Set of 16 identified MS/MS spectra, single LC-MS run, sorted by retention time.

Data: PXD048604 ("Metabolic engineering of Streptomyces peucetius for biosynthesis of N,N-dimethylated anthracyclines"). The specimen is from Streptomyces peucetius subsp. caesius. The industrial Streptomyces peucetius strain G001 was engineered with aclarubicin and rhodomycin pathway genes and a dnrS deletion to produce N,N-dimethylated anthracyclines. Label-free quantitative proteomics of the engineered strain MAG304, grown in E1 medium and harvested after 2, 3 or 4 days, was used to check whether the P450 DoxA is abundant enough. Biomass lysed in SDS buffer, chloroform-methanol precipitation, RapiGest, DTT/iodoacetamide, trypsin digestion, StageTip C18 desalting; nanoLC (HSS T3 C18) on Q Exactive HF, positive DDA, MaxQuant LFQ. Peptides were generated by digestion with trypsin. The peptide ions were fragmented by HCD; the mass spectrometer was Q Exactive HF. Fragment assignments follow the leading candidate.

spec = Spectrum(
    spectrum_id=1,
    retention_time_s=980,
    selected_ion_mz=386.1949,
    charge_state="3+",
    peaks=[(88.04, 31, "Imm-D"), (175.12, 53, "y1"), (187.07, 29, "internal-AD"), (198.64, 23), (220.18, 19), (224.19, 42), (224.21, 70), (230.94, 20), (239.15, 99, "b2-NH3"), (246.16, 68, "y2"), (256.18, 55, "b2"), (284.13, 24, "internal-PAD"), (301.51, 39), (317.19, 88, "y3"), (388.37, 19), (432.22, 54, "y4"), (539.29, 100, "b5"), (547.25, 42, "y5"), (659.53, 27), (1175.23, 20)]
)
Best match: VRPADADDAAR
Estimated confidence: secure, 99%
Alternative assignments: n/a

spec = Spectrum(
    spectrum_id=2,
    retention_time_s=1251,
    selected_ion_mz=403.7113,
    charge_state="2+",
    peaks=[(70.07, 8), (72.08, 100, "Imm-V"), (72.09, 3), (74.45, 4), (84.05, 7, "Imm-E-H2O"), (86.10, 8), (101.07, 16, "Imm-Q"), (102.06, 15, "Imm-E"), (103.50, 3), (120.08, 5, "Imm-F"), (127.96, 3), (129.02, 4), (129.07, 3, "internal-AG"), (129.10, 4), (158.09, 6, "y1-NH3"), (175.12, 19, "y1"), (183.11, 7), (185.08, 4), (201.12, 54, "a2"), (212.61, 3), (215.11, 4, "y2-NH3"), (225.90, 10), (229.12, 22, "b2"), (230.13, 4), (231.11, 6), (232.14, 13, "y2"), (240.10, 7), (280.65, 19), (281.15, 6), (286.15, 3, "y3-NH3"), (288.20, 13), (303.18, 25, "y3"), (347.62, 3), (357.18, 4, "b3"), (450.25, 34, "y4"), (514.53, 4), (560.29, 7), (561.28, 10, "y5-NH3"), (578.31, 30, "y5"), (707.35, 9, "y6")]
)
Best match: VEQFAGR
Estimated confidence: secure, 99%
Alternative assignments: n/a

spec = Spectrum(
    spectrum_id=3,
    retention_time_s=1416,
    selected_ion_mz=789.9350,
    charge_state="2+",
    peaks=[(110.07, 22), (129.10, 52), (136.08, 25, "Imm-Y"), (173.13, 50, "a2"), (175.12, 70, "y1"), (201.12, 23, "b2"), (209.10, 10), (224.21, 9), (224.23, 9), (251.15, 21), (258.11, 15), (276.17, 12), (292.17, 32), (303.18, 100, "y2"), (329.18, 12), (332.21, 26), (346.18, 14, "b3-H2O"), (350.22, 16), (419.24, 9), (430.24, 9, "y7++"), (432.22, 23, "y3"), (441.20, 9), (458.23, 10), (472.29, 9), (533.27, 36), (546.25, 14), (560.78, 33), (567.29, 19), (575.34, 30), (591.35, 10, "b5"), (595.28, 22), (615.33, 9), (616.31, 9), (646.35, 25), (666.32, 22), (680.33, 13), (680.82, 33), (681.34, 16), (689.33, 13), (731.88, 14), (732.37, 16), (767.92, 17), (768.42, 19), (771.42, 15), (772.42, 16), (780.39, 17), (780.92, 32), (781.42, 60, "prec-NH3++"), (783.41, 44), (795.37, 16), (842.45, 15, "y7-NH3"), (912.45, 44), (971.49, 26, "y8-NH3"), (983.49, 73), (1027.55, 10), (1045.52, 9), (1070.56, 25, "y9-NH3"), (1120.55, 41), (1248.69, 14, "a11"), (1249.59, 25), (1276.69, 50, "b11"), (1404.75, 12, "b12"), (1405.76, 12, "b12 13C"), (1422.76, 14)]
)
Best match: VTYKVEATRVEQR
Estimated confidence: secure, 99%
Alternative assignments: n/a
Probable second peptide in the scan: SLQEHAEHLTAARD/2 at m/z 789.39, with 329.18: b3; 458.23: b4; 533.27: y5; 595.28: b5; 646.35: y6; 666.32: b6; 783.41: y7; 795.37: b7; 912.45: y8; 983.49: y9; 1120.55: y10; 1249.59: y11

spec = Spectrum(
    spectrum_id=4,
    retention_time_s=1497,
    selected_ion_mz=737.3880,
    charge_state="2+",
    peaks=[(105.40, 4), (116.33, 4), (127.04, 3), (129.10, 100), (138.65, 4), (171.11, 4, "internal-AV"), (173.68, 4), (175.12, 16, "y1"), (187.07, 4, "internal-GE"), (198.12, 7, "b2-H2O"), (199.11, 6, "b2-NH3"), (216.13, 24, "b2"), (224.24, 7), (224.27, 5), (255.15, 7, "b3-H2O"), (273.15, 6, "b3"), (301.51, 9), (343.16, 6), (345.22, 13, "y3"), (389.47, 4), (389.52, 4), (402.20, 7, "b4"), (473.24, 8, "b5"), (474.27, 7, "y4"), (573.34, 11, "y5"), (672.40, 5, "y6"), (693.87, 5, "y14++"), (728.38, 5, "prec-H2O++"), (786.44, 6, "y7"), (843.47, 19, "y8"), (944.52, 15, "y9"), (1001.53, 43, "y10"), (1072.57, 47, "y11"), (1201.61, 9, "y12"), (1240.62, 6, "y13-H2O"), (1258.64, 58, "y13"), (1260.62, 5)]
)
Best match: SKGEAGTGNVVEAVR
Estimated confidence: secure, 99%
Alternative assignments: n/a

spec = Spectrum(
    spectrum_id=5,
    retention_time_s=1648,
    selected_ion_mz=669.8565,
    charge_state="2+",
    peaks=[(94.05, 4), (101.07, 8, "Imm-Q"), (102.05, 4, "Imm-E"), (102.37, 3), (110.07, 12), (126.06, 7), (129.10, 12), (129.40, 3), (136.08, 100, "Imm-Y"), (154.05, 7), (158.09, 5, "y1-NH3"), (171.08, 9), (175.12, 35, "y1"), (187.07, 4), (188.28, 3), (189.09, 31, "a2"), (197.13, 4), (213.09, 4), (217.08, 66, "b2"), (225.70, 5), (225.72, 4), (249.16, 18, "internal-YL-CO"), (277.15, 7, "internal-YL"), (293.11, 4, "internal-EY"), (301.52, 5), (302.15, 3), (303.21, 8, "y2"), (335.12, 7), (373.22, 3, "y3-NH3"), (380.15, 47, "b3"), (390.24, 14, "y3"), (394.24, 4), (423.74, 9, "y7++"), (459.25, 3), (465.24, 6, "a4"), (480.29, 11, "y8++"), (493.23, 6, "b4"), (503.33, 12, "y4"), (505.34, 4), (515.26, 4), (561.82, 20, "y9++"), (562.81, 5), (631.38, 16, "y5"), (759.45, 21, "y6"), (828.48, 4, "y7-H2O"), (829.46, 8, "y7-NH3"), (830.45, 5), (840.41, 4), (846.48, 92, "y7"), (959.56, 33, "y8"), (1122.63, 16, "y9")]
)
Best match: SEYLSQQLSKR
Estimated confidence: secure, 99%
Alternative assignments: n/a

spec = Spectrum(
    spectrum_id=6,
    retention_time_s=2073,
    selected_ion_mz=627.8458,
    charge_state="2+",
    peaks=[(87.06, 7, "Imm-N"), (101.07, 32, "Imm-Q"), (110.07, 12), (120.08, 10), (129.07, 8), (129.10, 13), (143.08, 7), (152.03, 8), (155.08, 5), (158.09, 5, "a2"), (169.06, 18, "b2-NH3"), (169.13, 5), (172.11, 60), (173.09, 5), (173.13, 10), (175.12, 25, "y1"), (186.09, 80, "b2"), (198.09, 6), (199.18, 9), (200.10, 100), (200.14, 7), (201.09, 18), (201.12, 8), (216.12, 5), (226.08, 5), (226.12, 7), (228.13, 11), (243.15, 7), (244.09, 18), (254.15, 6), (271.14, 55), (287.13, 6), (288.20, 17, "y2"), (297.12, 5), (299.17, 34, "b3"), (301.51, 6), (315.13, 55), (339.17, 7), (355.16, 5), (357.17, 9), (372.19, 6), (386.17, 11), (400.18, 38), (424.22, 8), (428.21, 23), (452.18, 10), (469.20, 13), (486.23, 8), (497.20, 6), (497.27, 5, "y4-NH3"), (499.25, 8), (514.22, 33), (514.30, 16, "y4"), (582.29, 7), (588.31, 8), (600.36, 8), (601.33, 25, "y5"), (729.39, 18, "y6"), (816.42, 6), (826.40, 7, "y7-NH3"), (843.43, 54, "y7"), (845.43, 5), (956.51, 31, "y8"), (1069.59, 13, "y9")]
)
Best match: GQLLNQSPELR
Estimated confidence: secure, 99%
Alternative assignments: n/a

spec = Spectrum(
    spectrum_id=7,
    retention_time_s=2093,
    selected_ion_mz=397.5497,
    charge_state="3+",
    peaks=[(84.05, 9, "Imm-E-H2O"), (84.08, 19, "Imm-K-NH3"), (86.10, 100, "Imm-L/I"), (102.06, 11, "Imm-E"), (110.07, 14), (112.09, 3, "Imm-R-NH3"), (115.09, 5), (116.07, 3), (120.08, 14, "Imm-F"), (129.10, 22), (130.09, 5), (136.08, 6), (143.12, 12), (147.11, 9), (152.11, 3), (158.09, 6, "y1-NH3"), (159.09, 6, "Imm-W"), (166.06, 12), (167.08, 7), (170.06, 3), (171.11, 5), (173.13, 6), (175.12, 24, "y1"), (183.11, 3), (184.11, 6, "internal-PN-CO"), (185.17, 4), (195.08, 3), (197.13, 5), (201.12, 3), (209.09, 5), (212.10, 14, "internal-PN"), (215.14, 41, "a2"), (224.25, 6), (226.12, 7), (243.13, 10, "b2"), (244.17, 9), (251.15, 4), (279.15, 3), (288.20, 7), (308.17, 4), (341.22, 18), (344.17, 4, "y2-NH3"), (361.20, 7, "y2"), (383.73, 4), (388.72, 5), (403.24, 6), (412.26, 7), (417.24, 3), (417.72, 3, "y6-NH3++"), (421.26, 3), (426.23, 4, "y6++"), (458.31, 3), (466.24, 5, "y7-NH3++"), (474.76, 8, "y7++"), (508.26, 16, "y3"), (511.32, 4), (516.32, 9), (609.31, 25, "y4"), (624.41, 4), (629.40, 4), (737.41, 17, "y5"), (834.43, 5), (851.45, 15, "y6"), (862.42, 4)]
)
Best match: LEPNKTFWR
Estimated confidence: secure, 99%
Alternative assignments: n/a
Probable second peptide in the scan: GLIVAPPK/2 at m/z 397.76, with 147.11: y1; 171.11: b2; 244.17: y2; 341.22: y3; 412.26: y4; 511.32: y5; 624.41: y6

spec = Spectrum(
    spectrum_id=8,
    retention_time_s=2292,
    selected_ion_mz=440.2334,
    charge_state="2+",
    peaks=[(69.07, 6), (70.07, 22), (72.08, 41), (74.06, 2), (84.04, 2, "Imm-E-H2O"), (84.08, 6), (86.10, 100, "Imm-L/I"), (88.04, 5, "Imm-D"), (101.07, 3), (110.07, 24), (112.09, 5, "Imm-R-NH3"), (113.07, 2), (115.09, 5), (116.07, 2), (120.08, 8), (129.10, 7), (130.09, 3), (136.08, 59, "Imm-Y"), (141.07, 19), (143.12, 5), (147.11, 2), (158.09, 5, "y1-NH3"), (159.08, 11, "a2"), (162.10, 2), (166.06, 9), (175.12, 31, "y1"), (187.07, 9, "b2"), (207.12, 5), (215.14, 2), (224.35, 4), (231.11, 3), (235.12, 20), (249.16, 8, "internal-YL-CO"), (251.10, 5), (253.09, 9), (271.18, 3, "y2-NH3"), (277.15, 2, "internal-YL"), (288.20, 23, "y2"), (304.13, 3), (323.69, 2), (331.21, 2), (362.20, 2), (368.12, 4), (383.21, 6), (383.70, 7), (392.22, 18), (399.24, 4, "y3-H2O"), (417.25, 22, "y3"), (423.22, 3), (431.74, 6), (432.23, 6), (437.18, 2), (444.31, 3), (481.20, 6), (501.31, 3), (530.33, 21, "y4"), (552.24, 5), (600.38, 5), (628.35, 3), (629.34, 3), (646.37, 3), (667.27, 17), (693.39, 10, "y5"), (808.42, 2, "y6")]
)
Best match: ADYLELR
Estimated confidence: secure, 99%
Alternative assignments: n/a

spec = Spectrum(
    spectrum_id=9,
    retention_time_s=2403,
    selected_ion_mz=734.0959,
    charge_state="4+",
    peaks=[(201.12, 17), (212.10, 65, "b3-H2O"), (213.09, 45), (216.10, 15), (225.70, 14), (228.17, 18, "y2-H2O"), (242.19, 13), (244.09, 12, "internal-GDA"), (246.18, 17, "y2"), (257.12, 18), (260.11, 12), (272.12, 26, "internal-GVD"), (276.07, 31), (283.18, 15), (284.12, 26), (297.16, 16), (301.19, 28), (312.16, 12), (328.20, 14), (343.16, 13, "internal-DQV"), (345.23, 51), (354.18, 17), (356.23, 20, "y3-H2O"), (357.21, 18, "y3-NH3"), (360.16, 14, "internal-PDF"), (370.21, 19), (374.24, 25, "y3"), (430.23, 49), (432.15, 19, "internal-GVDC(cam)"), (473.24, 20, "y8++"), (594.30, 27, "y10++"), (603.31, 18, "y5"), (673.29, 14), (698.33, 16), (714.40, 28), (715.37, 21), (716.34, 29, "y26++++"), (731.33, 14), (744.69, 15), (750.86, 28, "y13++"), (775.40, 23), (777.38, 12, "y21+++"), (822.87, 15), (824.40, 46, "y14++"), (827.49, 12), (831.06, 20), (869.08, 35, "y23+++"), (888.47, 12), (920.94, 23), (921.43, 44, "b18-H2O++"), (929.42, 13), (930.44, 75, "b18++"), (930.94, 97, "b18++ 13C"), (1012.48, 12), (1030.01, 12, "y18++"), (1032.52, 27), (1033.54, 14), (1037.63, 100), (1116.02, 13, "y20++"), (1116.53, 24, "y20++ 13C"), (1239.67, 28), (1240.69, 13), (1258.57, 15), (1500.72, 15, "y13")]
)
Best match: ATGVDC(cam)VGDAKPDFPTDLEARDNDQVK
Estimated confidence: probable, 90%
Alternative assignments: n/a

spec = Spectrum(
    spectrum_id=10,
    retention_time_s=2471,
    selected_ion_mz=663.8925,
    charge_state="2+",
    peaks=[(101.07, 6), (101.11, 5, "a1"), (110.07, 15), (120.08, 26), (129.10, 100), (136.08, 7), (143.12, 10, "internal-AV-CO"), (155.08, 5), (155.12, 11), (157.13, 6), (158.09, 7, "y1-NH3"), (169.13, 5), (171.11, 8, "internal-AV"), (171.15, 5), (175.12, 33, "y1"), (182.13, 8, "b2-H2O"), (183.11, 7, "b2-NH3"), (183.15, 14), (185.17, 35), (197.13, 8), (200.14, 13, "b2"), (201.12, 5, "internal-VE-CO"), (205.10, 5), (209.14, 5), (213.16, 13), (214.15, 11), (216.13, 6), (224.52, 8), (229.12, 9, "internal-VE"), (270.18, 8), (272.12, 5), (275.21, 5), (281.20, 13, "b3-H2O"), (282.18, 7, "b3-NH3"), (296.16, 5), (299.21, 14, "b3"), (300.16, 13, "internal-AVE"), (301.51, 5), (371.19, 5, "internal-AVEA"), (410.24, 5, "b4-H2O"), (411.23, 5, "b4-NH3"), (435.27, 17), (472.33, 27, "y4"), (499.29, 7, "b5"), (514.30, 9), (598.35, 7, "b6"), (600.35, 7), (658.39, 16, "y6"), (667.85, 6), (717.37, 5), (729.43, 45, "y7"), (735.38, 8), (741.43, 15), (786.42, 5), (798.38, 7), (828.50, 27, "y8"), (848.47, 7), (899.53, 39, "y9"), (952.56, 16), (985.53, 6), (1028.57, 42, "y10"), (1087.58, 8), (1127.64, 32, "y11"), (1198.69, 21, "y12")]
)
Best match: KAVEAVAADLIAR
Estimated confidence: secure, 99%
Alternative assignments: n/a
Probable second peptide in the scan: VIGVDAVGPGHHLGGAEFVR/3 at m/z 663.03, with 213.16: b2; 270.18: b3; 735.38: y7; 848.47: y8; 985.53: y9

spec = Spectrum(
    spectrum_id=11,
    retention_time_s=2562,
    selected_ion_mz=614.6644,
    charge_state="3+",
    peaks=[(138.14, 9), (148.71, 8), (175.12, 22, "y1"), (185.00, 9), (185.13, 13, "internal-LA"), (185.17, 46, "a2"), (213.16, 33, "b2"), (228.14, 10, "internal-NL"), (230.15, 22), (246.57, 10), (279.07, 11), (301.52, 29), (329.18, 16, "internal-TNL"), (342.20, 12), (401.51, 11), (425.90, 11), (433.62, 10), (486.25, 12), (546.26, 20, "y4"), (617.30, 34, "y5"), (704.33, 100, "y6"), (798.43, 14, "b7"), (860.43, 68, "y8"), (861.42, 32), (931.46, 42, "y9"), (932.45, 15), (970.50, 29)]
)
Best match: IVELQTNLAGVSAQNER
Estimated confidence: secure, 99%
Alternative assignments: n/a

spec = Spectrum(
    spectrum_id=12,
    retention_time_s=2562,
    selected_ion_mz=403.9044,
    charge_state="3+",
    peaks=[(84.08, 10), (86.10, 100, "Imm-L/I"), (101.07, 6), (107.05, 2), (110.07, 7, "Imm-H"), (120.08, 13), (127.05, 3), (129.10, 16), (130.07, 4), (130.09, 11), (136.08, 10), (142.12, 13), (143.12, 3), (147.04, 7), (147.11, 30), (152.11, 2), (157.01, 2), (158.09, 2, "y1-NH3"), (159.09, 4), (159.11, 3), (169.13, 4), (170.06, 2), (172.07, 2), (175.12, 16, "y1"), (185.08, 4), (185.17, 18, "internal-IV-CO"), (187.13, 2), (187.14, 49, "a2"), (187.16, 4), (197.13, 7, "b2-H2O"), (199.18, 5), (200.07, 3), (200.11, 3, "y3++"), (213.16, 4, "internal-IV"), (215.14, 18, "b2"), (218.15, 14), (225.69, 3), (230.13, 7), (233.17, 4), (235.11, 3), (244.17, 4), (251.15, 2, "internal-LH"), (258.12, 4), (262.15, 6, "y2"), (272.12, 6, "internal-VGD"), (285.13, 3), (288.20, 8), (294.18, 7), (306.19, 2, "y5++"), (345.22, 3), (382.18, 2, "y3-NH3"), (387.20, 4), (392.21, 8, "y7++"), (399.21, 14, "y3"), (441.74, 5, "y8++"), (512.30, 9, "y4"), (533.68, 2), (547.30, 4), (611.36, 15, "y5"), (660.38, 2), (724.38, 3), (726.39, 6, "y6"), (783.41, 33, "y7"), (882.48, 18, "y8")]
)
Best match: ITIVGDVLHSR
Estimated confidence: secure, 99%
Alternative assignments: n/a

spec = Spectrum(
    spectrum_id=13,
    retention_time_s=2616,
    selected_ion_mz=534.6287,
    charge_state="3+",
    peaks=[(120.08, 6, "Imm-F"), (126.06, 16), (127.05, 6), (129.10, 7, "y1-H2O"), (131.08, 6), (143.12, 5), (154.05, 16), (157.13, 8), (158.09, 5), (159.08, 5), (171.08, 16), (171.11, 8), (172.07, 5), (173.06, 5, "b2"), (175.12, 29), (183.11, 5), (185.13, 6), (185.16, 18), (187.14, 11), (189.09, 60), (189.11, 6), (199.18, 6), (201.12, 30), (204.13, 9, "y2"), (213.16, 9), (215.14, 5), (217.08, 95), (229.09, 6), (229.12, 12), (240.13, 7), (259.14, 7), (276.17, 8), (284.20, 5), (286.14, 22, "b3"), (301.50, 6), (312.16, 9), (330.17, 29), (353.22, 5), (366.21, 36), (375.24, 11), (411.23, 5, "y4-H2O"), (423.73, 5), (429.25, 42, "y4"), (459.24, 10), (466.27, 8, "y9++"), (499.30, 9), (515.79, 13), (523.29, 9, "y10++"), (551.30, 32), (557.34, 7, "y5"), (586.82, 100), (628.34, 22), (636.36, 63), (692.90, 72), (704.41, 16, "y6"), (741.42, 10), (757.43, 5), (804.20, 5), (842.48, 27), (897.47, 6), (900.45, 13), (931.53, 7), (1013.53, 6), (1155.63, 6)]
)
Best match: GDLLSANGGIFKPQGK
Estimated confidence: probable, 90%
Alternative assignments: SELVAALADRAEVTR isolated at M+1 (outside chance, 5%)
More than one peptide fits the precursor and some of the fragments.

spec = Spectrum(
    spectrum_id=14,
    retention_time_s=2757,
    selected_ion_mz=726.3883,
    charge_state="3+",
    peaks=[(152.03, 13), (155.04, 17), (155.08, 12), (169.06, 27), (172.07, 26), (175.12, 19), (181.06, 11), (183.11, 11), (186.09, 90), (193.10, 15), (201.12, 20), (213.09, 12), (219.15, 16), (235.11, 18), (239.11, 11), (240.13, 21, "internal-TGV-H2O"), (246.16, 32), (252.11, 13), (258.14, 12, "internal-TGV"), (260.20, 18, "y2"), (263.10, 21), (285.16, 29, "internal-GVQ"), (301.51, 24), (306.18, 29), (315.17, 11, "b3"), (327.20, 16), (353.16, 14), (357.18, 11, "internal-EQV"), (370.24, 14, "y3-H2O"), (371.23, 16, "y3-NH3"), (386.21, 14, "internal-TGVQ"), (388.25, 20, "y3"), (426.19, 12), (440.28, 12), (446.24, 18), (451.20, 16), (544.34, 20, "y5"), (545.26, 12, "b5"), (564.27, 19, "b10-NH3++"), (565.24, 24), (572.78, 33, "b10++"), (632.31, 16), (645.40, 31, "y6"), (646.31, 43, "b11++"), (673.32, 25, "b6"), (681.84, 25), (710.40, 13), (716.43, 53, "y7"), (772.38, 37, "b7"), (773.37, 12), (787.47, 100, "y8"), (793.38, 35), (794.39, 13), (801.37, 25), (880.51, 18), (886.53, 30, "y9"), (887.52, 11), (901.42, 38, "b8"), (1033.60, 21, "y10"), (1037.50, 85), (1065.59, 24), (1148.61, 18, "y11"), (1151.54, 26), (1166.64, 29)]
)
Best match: KGETEQVEKDFVAATGVQLK
Estimated confidence: secure, 99%
Alternative assignments: n/a
Probable second peptide in the scan: GNSDSLPDTHNPFFAEAEAR/3 at m/z 725.67, with 172.07: b2; 175.12: y1; 246.16: y2; 446.24: y4; 793.38: y7; 1037.50: y9; 1151.54: y10

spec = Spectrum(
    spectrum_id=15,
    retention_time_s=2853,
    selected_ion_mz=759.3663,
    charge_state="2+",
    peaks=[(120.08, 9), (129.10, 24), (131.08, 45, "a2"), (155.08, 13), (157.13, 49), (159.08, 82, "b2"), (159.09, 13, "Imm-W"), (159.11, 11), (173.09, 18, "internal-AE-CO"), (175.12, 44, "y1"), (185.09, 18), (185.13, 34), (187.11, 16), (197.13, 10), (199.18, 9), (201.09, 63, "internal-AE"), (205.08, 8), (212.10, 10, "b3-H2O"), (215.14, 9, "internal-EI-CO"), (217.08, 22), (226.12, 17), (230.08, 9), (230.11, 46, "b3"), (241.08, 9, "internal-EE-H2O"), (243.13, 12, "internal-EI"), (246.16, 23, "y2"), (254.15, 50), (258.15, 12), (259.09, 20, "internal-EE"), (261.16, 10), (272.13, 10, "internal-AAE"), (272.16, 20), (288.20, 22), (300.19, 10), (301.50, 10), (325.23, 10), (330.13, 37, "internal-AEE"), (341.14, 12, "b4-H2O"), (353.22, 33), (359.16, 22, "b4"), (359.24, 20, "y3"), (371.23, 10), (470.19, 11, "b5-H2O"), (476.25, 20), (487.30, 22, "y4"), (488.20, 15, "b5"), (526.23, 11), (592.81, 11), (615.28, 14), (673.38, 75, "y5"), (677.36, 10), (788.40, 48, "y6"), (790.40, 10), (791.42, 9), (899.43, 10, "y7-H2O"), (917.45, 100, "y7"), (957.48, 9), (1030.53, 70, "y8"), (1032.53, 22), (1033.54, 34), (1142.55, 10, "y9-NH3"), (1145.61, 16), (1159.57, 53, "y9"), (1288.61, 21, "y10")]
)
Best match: SAAEEIEDWQLAR
Estimated confidence: secure, 99%
Alternative assignments: n/a
Probable second peptide in the scan: AISVIIENSLSQNK/2 at m/z 758.42, with 185.13: b2; 261.16: y2; 272.16: b3; 371.23: b4; 476.25: y4; 790.40: y7; 1032.53: y9; 1145.61: y10

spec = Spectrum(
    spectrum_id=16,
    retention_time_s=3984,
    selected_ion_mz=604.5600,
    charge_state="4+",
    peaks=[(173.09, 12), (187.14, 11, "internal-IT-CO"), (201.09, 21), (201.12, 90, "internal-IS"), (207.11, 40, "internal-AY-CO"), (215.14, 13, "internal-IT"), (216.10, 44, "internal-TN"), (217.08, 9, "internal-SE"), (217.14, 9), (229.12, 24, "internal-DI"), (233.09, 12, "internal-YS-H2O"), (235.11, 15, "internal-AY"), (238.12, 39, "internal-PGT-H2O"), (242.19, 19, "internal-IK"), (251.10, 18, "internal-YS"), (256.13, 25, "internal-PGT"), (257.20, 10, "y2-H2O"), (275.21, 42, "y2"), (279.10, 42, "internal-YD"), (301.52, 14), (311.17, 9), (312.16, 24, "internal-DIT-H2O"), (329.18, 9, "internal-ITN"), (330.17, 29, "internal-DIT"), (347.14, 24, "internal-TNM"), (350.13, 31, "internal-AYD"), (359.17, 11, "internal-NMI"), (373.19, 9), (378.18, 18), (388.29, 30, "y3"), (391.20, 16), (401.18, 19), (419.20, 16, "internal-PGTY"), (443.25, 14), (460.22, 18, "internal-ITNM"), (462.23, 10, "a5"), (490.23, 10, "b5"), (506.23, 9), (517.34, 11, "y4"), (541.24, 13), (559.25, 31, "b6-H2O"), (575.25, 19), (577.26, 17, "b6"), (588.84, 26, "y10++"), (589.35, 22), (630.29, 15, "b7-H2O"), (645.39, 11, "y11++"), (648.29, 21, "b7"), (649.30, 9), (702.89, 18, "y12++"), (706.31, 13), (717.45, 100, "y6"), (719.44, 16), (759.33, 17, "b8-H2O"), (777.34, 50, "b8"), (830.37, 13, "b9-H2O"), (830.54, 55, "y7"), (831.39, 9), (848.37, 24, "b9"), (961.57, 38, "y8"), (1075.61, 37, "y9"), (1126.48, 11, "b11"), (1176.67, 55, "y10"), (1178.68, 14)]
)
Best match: APGTYSAEAYDITNMIISEIKK
Estimated confidence: secure, 98%
Alternative assignments: n/a